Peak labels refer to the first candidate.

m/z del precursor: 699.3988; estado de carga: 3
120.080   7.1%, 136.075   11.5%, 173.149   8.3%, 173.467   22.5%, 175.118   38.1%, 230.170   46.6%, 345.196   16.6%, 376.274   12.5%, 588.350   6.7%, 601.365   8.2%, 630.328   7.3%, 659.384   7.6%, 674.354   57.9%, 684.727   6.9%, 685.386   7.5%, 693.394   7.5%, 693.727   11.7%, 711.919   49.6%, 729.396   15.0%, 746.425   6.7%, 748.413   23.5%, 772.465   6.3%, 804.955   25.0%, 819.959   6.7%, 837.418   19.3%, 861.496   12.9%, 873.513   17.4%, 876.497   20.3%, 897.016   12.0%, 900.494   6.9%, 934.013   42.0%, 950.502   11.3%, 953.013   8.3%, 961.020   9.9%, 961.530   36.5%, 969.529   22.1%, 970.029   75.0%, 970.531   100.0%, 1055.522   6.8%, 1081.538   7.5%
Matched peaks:
175.118: y1 +R
601.365: y5
711.919: y9^2
819.959: y11^2 +TD
876.497: y12^2 +L
345.196: b1 +(tmt)-D
674.354: b4 +LTD
837.418: b5 +Y
950.502: b6 +L
748.413: b8^2 +M(cam)K(tmt)
804.955: b9^2 +I
861.496: b10^2 +L
897.016: b11^2 +A
961.530: b12^2 +E
693.394: parent-18^3
693.727: parent-17^3
136.075: imm Y
230.170: tag ion
Match: (tmt)-DLTDYLM(cam)K(tmt)ILAER
Estimated confidence: strong
Modified residues: a TMT 6/10/11-plex tag on the N-terminus, carbamidomethylation on M7 and a TMT 6/10/11-plex tag on K8
Molecular formula: C88[13C]8H160N20[15N]2O27S
Calculated monoisotopic mass: 2095.1753 Da
Precursor mass error: -0.4 ppm
Bonds covered: 10 of 12
Source protein: Actin (CTHT_0062070, G0SE15)
Location: 184-196
Precursor neutral mass: 2095.175 Da

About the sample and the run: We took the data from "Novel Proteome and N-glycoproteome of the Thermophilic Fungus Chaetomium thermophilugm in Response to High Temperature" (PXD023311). The sample was obtained from Thermochaetoides thermophila. Recorded for this sample: strain: CGMCC 3.17990; material: mycelium; medium: CCM medium; time: 3 days growth; temperature: 30, 50 and 55 °C mixed in one TMT set; fraction: 1. The enzyme used for digestion was trypsin. Fragmentation: HCD; instrument: Q Exactive Plus.